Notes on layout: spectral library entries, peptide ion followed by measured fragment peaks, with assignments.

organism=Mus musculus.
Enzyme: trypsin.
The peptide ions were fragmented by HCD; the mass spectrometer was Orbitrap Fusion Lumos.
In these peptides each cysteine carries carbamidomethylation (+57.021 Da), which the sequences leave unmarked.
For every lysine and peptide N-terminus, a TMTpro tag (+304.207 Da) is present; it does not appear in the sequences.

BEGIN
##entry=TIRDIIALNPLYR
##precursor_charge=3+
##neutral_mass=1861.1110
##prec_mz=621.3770
'120.081','5'
'136.076','8' imm(Y)
'159.092','4'
'175.119','22' y1
'178.259','5'
'183.149','6' internal-PL-CO
'211.144','6' internal-PL
'230.171','4'
'321.156','6' y2-NH3
'329.193','3'
'338.183','3' y2
'338.228','4' b3 2+
'343.191','4'
'347.233','5'
'359.749','3'
'395.741','15' b4 2+
'406.263','4' b1
'407.712','6'
'440.283','9'
'451.321','9'
'452.285','3' b5 2+
'472.234','24'
'499.296','4'
'508.826','4' b6 2+
'519.349','4' b2
'528.776','14'
'531.293','8' y4-NH3
'544.344','13' b7 2+
'548.320','13' y4
'551.315','3'
'590.348','4'
'600.886','13' b8 2+
'614.385','4'
'631.341','3'
'645.336','4' y5-NH3
'657.908','44' b9 2+
'662.363','9' y5
'703.432','7'
'706.433','7' b10 2+
'714.381','6'
'731.335','4'
'762.977','6' b11 2+
'773.449','14' b4-NH3
'775.449','9' y6
'816.982','4'
'831.490','4'
'843.993','4'
'844.415','3'
'844.494','12'
'846.485','21' y7
'850.501','8'
'851.497','18'
'851.998','21'
'853.002','77'
'853.503','100'
'867.000','9'
'867.500','12'
'886.533','9' b5-NH3
'959.570','13' y8
'1054.553','7'
'1072.653','14' y9
'1157.681','4'
'1158.688','4'
'1187.682','9' y10
END
Assignment confidence: 0.99

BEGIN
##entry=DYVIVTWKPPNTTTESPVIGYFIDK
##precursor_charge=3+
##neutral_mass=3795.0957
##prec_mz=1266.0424
'101.824','3'
'108.403','4'
'108.855','3'
'118.915','5'
'157.914','6'
'174.830','6'
'177.923','6'
'178.261','100'
'182.313','5'
'197.998','6'
'208.013','5'
'214.720','6'
'228.305','5'
'230.170','10'
'247.766','6'
'295.959','6'
'305.215','21' intact tag
'333.134','6'
'378.160','7'
'388.289','22'
'420.242','17' b1
'451.320','25' y1
'484.078','6'
'537.481','6'
'566.348','13' y2
'583.304','13' b2
'654.382','8' a3
'682.373','34' b3
'795.455','26' b4
'807.484','13' b8 2+
'807.984','16' b8 2+ iso1
'826.506','10' y4
'894.530','13' b5
'895.529','13' b10-H2O 2+
'914.521','7'
'932.591','8'
'977.551','9' b6-H2O
'978.570','7'
'989.568','10' y5
'995.570','10' b6
'1013.916','7'
'1046.592','13' y6
'1102.350','7'
'1529.544','7'
END
Assignment confidence: 0.99

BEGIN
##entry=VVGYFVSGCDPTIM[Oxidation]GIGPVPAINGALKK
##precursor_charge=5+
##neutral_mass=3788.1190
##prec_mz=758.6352
'110.071','6'
'120.081','62' imm(F)
'136.076','26' imm(Y)
'141.102','8' internal-PA-CO
'155.082','14' internal-GP
'169.097','17' internal-PA
'169.134','12' internal-PV-CO
'178.263','9'
'181.097','7' internal-PT-H2O
'197.129','6' internal-PV
'199.108','5' internal-PT
'205.064','6' internal-M[Oxidation]G
'226.155','6'
'230.170','14'
'254.150','7' internal-GPV
'276.065','6' internal-CD
'282.182','7' internal-PAI
'290.154','6'
'294.181','5' internal-PVP
'296.124','5'
'305.215','12' intact tag
'318.148','11' internal-IM[Oxidation]G
'323.226','11'
'329.110','5'
'333.086','5' internal-GCD
'376.288','9' a1
'388.288','9'
'404.283','31' b1
'420.119','10' internal-SGCD
'435.756','6'
'442.315','9' y2 2+
'451.321','24' y1
'459.228','6' internal-PTIM[Oxidation]
'498.857','10' y3 2+
'503.352','17' b2
'507.332','13' y9 3+
'548.374','6'
'560.374','50' b3
'562.887','20' y5 2+
'601.340','5'
'619.909','31' y6 2+
'676.450','18' y7 2+
'695.442','18' a4
'711.969','10' y8 2+
'723.437','95' b4
'751.991','8'
'760.496','100' y9 2+
'780.450','5'
'842.511','12' a5
'847.484','6'
'858.557','12' y11 2+
'870.506','78' b5
'883.623','7' y2
'887.068','18' y12 2+
'969.572','24' b6
'996.709','5' y3
'1056.607','7' b7
'1069.674','5'
'1124.768','7' y5
'1238.810','9' y6
'1363.865','6'
'1364.865','10'
'1388.686','10' b10
'1519.985','8' y9
END
Assignment confidence: 0.99